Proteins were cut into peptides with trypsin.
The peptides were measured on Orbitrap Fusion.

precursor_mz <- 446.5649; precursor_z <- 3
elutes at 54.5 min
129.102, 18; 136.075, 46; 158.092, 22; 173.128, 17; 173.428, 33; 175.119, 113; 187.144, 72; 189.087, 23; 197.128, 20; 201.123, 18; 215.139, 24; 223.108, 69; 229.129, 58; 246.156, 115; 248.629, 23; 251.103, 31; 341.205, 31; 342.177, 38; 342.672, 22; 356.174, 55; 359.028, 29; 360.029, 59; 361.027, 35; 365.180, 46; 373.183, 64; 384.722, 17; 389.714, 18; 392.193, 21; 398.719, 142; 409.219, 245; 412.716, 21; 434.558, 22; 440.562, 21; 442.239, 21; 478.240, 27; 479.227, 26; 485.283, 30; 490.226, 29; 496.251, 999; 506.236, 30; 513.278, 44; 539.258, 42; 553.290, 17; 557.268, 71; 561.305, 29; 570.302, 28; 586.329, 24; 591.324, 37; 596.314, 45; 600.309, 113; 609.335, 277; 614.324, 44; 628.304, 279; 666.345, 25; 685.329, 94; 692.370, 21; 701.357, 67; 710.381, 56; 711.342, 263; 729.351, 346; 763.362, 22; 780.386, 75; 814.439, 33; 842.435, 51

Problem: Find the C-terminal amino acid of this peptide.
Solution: That is arginine (R).

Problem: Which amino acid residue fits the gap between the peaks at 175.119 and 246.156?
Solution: Delta = 71.037; match: alanine (A) (residue mass 71.037).

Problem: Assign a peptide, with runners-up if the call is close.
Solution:
1. DTRPSATLSYAR - 99%

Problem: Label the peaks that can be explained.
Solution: y1 at 175.12 | y2 at 246.16 | y3 at 409.22 | y4 at 496.25 | y4++ at 248.63 | y5 at 609.34 | y6 at 710.38 | y10++ at 561.31 | b3 at 373.18 | b5 at 557.27 | b6 at 628.30 | b7 at 729.35 | b7++ at 365.18 | b8 at 842.44 | y1-NH3 at 158.09 | y2-NH3 at 229.13 | y3-NH3 at 392.19 | y4-H2O at 478.24 | y4-NH3 at 479.23 | y5-H2O at 591.32 | y6-H2O at 692.37 | b5-H2O at 539.26 | b7-H2O at 711.34 | b7-H2O++ at 356.17 | b8-H2O++ at 412.72 | a2 at 189.09 | a6 at 600.31 | a7 at 701.36 | a8 at 814.44 | parent-H2O+++ at 440.56 | internal-LS-CO at 173.13 | internal-TL-CO at 187.14 | internal-TL-H2O at 197.13 | internal-LS at 201.12 | internal-TL at 215.14 | internal-SY-CO at 223.11 | internal-SY at 251.10 | internal-TRPS at 442.24 | Y immonium at 136.08

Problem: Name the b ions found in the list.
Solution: b3, b5, b6, b7 and b8.

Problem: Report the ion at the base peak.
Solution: m/z 496.251 is assigned as y4, that is, the last 4 residues (SYAR), charge 1+.

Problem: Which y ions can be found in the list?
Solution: y1, y2, y3, y4, y5, y6 and y10.

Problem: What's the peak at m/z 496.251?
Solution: mz=496.251; ion=y4; description=the last 4 residues (SYAR), charge 1+